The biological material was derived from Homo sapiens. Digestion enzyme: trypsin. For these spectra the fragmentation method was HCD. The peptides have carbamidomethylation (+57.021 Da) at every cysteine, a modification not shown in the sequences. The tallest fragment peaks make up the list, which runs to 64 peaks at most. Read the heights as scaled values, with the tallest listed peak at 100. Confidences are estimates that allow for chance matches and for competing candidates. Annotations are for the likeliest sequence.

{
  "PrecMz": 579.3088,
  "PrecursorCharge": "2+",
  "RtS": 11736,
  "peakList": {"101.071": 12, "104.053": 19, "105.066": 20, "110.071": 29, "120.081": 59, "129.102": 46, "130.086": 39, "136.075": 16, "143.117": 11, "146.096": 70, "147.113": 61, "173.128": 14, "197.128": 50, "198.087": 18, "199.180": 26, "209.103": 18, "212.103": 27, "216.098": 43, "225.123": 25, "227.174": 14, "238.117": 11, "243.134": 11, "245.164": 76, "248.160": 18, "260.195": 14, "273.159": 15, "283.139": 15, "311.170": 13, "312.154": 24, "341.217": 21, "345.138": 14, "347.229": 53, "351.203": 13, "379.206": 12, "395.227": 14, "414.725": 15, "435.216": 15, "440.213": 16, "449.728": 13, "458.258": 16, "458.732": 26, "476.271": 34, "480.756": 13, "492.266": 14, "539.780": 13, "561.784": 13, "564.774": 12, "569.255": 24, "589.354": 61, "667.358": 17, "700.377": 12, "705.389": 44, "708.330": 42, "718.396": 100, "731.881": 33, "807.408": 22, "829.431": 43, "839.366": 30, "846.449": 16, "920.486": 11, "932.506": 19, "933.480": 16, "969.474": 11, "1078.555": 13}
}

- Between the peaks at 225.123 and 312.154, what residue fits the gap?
  The observed gap, 87.031, agrees with the residue mass of serine (S), 87.032.

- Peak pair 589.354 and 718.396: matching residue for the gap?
  The separation is 129.042, consistent with glutamate (E) at residue mass 129.043.

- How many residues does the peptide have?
  Residues: 10.

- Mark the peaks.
  101.07 immonium Q | 129.10 y1-H2O | 130.09 y1-NH3 | 147.11 y1 | 197.13 a2 | 225.12 b2 | 260.20 y2 | 312.15 b3 | 345.14 int SQE | 347.23 y3 | 414.73 y7-H2O^2 | 440.21 b4 | 458.26 y4-H2O | 458.73 y8-NH3^2 | 476.27 y4 | 569.26 b5 | 589.35 y5 | 718.40 y6 | 829.43 y7-NH3 | 846.45 y7 | 933.48 y8

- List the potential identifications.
  1) [Gln->pyro-Glu]-QLSQELESLK [99%]